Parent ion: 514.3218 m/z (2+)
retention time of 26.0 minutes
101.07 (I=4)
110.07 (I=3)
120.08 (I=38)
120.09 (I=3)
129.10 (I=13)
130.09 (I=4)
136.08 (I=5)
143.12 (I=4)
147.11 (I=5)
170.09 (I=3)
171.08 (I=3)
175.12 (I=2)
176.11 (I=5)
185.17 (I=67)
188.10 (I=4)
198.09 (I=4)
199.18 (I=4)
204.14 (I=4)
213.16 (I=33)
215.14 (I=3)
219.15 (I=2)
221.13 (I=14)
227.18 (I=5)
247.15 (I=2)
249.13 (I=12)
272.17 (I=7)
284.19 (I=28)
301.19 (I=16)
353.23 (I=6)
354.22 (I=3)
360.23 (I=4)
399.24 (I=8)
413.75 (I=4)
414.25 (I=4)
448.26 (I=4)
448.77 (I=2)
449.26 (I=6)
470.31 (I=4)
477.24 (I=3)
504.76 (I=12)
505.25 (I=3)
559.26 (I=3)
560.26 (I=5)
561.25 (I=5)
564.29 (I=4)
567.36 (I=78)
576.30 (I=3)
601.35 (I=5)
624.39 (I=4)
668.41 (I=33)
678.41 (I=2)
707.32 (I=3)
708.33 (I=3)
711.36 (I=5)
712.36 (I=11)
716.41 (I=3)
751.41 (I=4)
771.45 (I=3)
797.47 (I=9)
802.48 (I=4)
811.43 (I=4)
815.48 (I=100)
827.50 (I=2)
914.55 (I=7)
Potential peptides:
#1 LVFTPVRPV, 0.99
Theoretical neutral mass: 1026.6226 Da | Mass error: +6.3 ppm | Share of listed intensity explained: 70% | From protein: 4Fe-4S ferredoxin-type, iron-sulphur binding domain protein (DEACI_1723, A0A8S0X0I1) | Organism: Acididesulfobacillus acetoxydans | Measured neutral mass: 1026.629 Da | Residues the ladder does not order: V6-R7, P8-V9
Peak annotations: 815.48 = y7; 567.36 = y5; 185.17 = a2; 120.08 = imm(F); 668.41 = y6; 213.16 = b2; 284.19 = y5++; 221.13 = FT-CO internal; 249.13 = FT internal; 797.47 = y7-H2O; 399.24 = y7-H2O++; 914.55 = y8; 353.23 = y3-H2O; 449.26 = y8-NH3++; 360.23 = b3; 470.31 = y4; 215.14 = y2; 354.22 = y3-NH3; 247.15 = VF internal; 448.77 = y8-H2O++; 219.15 = VF-CO internal

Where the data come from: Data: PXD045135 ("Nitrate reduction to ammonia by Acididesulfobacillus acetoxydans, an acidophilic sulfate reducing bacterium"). Species sampled: Acididesulfobacillus acetoxydans. Sample details: strain: DSM 29876; material: cells; medium: anoxic basal medium with glycerol and yeast extract; time: mid-exponential phase; treatment: nitrate as electron acceptor (20 mM nitrate). The proteins underwent trypsin digestion. For these measurements the instrument was Orbitrap Exploris 480 and fragmentation was done by HCD.